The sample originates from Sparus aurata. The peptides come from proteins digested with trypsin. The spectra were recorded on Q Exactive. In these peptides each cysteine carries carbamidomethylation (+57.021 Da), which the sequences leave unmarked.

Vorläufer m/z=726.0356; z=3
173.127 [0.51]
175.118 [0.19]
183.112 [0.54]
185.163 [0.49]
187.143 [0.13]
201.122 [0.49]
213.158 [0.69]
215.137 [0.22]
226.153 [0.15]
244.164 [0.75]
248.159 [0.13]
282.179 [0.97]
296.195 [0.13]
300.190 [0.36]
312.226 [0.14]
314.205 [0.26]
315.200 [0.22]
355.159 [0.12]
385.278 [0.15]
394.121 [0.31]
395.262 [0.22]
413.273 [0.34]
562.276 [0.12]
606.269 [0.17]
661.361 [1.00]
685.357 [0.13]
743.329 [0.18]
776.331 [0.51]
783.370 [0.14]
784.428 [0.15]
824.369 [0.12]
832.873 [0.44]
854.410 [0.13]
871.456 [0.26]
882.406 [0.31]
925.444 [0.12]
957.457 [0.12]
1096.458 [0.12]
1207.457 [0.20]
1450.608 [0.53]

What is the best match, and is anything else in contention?
VTVLVLTPEQSEHHCMAPK, confident

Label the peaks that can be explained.
173.13 a2; 183.11 b2-H2O; 185.16 VL-CO internal; 187.14 LT-CO internal; 201.12 b2; 213.16 VL internal; 215.14 LT internal; 226.15 y2-H2O; 244.16 y2; 282.18 b3-H2O; 296.20 TVL-H2O internal; 300.19 b3; 312.23 VLV internal; 314.21 TVL internal; 315.20 y3; 355.16 PEQ internal; 385.28 a4; 395.26 b4-H2O; 413.27 b4; 606.27 y5; 743.33 y6; 776.33 y13++; 832.87 y14++; 882.41 y15++; 1096.46 y9; 1450.61 y12

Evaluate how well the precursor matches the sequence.
We calculate m/z 726.0345, so the error is +1.5 ppm.